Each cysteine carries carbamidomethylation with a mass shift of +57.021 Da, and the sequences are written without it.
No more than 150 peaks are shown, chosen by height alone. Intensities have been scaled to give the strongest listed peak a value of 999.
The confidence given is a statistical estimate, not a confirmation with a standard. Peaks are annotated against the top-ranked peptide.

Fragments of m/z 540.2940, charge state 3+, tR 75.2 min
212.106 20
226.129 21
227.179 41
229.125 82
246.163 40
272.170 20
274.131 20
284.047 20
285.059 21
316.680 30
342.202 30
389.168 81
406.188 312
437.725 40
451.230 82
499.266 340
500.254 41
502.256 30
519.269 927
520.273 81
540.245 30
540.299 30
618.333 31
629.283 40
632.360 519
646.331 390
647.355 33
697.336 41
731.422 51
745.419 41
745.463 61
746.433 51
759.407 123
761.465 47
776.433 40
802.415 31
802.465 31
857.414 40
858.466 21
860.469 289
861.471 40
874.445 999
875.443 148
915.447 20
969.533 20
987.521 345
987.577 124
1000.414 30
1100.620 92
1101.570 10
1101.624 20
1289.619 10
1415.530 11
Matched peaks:
316.680	y5++
342.202	internal LDI
389.168	y3-NH3
406.188	y3
437.725	b7++
499.266	b4
502.256	y4-NH3
519.269	y4
520.273	y4 isotope
540.299	p+++
618.333	y10++
632.360	y5
646.331	b5
731.422	a6
759.407	b6
857.414	b7-NH3
860.469	y7
861.471	y7 isotope
874.445	b7
875.443	b7 isotope
969.533	b8-H2O
987.521	b8
1100.620	b9
1101.624	b9 isotope
Assignment: RNLDFLDILLCAR
ID confidence: 99%
Molecular formula: C71H119N21O20S
Calculated monoisotopic mass: 1617.8661 Da
Bond coverage: 8 of 12
Precursor neutral mass: 1617.860 Da

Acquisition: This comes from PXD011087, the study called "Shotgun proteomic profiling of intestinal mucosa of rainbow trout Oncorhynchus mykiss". Source organism: Oncorhynchus mykiss. The proteins were cleaved with trypsin. Tandem mass spectra were obtained on TripleTOF 5600.